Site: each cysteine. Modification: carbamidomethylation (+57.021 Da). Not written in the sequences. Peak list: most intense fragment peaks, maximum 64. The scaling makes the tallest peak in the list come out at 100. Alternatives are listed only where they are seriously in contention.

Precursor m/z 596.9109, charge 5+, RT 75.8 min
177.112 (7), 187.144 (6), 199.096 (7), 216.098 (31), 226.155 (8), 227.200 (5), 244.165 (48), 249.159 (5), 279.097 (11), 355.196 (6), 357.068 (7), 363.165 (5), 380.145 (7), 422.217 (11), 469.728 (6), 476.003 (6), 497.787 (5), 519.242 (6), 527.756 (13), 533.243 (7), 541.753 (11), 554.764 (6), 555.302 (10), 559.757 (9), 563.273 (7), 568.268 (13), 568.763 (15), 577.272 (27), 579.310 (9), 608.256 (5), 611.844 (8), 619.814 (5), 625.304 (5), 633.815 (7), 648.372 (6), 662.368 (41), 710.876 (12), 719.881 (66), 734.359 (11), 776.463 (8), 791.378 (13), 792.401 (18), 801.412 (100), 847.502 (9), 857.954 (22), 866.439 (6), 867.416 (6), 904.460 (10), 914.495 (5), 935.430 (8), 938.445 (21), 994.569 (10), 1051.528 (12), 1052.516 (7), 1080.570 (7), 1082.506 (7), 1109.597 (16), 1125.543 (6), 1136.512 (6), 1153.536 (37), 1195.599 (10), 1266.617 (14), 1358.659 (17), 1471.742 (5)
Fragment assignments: y2 +PK 244.17 | y5 +KFE 648.37 | y6 +K 776.46 | y7 +A 847.50 | y8 +F 994.57 | y8^2+ 497.79 | y9 +D 1109.60 | y9^2+ 555.30 | y10^2+ +L 611.84 | y11^2+ +T 662.37 | y12^2+ +D 719.88 | y13^2+ +Y 801.41 | y14^2+ +I 857.95 | y15^2+ +L 914.50 | b2 +TN 216.10 | b3 +F 363.17 | b10 935.43 | b11 +F 1082.51 | b11^2+ 541.75 | b12 +A 1153.54 | b12^2+ 577.27 | b13 +L 1266.62 | b13^2+ 633.82 | y2-18 226.16 | y3-18 355.20 | y12-18^2+ 710.88 | y13-18^2+ 792.40 | b11-17^2+ 533.24 | b12-17 1136.51 | b12-18^2+ 568.27 | b12-17^2+ 568.76 | b13-17^2+ 625.30 | a12 1125.54 | int YD 279.10 | int YDT 380.15
Sequence: TNFGGGRSTGFALIYDTLDFAKKFEPK, almost certain
PTMs: none; Elemental formula: C138H206N34O40; Theoretical neutral mass: 2979.5131 Da; Intensity explained: 72%; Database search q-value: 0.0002; Residues whose order the peaks leave open: T1-N2, G4-G10, K23-E25, P26-K27

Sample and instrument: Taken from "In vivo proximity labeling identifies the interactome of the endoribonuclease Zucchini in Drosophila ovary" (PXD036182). Sample origin: Drosophila melanogaster. Sample conditions: material: ovary; extract: streptavidin-enriched biotinylated peptides. Digested with trypsin. Precursors were fragmented using HCD; instrument: Orbitrap Eclipse.